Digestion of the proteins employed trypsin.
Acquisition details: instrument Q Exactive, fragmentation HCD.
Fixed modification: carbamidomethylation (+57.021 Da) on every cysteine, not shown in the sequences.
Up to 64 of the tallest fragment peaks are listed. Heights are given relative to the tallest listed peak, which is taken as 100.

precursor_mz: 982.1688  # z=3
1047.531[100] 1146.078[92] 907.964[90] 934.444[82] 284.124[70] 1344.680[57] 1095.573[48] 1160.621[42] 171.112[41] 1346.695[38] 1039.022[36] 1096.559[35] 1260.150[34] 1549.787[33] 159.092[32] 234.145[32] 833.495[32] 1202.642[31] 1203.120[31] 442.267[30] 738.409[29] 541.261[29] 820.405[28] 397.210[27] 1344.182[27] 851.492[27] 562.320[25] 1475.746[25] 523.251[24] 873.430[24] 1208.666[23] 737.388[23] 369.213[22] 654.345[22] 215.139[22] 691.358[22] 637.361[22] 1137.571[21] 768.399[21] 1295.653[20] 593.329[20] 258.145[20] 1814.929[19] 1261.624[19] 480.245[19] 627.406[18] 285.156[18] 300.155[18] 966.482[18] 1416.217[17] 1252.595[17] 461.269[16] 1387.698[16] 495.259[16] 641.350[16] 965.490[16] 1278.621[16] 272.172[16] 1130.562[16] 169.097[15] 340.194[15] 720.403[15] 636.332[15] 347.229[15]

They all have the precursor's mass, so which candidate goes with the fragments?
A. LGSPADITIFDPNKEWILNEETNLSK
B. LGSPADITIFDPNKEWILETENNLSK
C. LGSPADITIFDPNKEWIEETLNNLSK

A, i.e. LGSPADITIFDPNKEWILNEETNLSK. Matched fragment ions of the b and y series: 28 for A, 25 for B and 24 for C.

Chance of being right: 0.99
Interpreted peaks:
1047.531  y9
1146.078  y19^2+
907.964  y15^2+
934.444  y8
284.124  internal PAD
1344.680  y23^2+ isotope
1095.573  y18^2+
1160.621  y10
171.112  b2
1346.695  y11
1039.022  y17^2+
1260.150  y21^2+
159.092  W immonium
234.145  y2
1202.642  y20^2+
541.261  b6
820.405  y7
397.210  internal PADI
1344.182  y23^2+
562.320  y5
1475.746  y12
523.251  b6-H2O
737.388  b8-H2O
654.345  b7
215.139  internal IT
691.358  y6
1137.571  y19-NH3^2+
768.399  internal PNKEWI
1295.653  y22^2+
258.145  b3
1814.929  y15
300.155  internal ADI
1416.217  y25^2+
461.269  y4
1387.698  y24^2+
965.490  y16^2+
1130.562  b11
169.097  internal PA
636.332  b7-H2O
347.229  y3